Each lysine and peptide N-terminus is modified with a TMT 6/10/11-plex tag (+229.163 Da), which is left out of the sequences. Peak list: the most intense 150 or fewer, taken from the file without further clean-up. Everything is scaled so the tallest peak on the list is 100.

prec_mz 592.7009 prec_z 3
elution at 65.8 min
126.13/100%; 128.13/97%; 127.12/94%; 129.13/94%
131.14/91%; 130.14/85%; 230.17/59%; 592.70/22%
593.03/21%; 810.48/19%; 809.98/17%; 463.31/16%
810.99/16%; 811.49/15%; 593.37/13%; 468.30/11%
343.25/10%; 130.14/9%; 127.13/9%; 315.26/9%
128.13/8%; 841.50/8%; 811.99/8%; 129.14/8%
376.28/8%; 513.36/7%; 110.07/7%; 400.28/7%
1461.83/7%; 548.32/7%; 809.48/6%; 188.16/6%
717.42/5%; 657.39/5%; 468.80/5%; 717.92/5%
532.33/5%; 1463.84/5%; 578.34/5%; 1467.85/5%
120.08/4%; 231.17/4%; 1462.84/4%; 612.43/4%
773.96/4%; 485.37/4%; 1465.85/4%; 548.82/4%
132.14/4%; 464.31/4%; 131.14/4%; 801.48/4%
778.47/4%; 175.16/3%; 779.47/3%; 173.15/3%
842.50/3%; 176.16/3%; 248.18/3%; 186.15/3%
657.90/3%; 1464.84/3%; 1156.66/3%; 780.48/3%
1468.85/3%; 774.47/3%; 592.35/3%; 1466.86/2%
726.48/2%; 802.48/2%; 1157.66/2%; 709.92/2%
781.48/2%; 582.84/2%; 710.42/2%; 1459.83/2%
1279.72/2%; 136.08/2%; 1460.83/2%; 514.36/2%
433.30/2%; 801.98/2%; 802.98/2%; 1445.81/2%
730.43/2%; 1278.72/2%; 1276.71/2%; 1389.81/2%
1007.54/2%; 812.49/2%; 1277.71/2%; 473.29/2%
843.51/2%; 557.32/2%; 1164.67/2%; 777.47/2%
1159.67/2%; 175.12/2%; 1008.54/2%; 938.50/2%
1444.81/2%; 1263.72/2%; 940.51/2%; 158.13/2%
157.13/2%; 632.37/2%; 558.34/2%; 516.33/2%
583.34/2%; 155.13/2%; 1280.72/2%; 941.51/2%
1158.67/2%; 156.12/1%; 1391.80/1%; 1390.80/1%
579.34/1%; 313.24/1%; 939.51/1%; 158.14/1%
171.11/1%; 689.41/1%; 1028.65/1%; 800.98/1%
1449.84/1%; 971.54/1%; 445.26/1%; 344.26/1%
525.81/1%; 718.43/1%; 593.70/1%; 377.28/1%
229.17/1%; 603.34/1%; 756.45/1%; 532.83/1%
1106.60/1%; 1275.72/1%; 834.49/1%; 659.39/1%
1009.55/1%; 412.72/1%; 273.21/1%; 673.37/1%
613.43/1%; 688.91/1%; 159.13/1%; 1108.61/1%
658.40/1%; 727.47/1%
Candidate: LGLVNDKDSK [99%]
Mods: only the fixed ones | Precursor mass error: +2.7 ppm | Bonds covered: 9 of 9 | From protein: Regulator of nonsense transcripts 2 (UPF2, Q9HAU5) | Order not fixed by the main ion series: none
Fragment ions:
y1	376.28
y2	463.31
y3	578.34
y4^2	468.30
y5^2	525.81
y6	1164.67
y6^2	582.84
y7^2	632.37
y8^2	688.91
y9^2	717.42
b1	343.25
b2	400.28
b3	513.36
b4	612.43
b5	726.48
b6	841.50
b8^2	657.39
a1	315.26
a3	485.37
p^3	592.70
intact tag	230.17
reporter ion	126.13
reporter ion	127.12
reporter ion	127.13
reporter ion	128.13
reporter ion	128.13
reporter ion	129.13
reporter ion	129.14
reporter ion	130.14
reporter ion	130.14
reporter ion	131.14
reporter ion	131.14
reporter ion isotope	132.14
intact tag isotope	231.17
b1 isotope	344.26
y1 isotope	377.28
y2 isotope	464.31
y4^2 isotope	468.80
b3 isotope	514.36
y3 isotope	579.34
y6^2 isotope	583.34
p^3 isotope	593.03
p^3 2nd isotope	593.37
p^3 3rd isotope	593.70
b4 isotope	613.43
b8^2 isotope	657.90
b8^2 2nd isotope	658.40
y8^2 isotope	689.41
y9^2 isotope	717.92
y9^2 2nd isotope	718.43
b6 isotope	842.50

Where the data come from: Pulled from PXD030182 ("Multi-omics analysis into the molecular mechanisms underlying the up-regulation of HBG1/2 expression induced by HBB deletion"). Sample organism: Homo sapiens. Recorded for this sample: strain: HUDEP2; material: cells; mixed conditions: wild type and HBB knockout. Enzyme: trypsin. Peptides were fragmented with HCD and the spectra were recorded on LTQ Orbitrap.